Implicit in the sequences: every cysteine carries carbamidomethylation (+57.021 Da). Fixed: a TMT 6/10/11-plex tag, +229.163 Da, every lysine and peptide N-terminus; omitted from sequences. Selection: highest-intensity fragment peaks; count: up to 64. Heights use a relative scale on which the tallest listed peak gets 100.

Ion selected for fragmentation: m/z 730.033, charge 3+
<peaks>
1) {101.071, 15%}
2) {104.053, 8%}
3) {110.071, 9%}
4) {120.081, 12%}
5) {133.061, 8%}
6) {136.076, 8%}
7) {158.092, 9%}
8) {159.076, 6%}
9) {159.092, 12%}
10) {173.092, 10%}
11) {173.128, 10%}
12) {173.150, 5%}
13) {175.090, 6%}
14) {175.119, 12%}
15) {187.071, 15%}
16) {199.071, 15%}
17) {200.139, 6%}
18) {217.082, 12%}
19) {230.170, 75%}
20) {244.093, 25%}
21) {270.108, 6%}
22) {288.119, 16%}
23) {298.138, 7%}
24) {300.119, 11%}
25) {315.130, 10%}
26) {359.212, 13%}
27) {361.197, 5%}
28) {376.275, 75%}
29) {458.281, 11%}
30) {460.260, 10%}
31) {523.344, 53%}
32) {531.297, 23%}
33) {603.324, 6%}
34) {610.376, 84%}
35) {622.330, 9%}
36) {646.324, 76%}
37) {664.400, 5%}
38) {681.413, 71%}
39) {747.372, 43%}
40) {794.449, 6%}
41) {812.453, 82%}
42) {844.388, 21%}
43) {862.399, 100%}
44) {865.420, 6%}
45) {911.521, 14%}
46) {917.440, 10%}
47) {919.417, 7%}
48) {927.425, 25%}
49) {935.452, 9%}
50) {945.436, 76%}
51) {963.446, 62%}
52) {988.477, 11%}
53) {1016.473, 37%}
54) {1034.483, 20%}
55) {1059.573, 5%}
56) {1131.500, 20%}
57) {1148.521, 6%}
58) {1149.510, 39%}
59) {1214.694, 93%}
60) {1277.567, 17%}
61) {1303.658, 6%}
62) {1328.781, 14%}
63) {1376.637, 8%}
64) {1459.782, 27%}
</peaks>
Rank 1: ETADTDTADQVMASFK (prob. 99%)
Theoretical neutral mass: 2187.0771 Da | Explained intensity: 77% | Species: Homo sapiens | Residues the ladder does not order: none
Explained peaks:
* 101.071 = imm Q
* 104.053 = imm M
* 120.081 = imm F
* 159.076 = int(AS)
* 173.092 = int(TA)
* 187.071 = int(AD)
* 199.071 = int(DT-H2O)
* 217.082 = int(DT)
* 230.170 = intact tag
* 244.093 = int(DQ)
* 270.108 = int(TAD-H2O)
* 288.119 = int(TAD)
* 315.130 = int(ADQ)
* 359.212 = b1
* 376.275 = y1
* 460.260 = b2
* 523.344 = y2
* 531.297 = b3
* 610.376 = y3
* 646.324 = b4
* 681.413 = y4
* 747.372 = b5
* 794.449 = y5-H2O
* 812.453 = y5
* 844.388 = b6-H2O
* 862.399 = b6
* 911.521 = y6
* 935.452 = a7
* 945.436 = b7-H2O
* 963.446 = b7
* 1016.473 = b8-H2O
* 1034.483 = b8
* 1131.500 = b9-H2O
* 1149.510 = b9
* 1277.567 = b10
* 1376.637 = b11

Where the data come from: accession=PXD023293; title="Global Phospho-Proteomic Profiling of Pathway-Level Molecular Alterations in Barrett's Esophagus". Sample source (organism): Homo sapiens. Conditions of this sample: material: esophageal biopsy; multiplexed: Barrett's esophagus, paired adjacent normal and non-Barrett's control biopsies. Peptides were produced with trypsin as the protease. The experiment used Q Exactive HF-X as its mass spectrometer. The peak lists were processed by MaxQuant, which moves fragments of known charge to their 1+ m/z.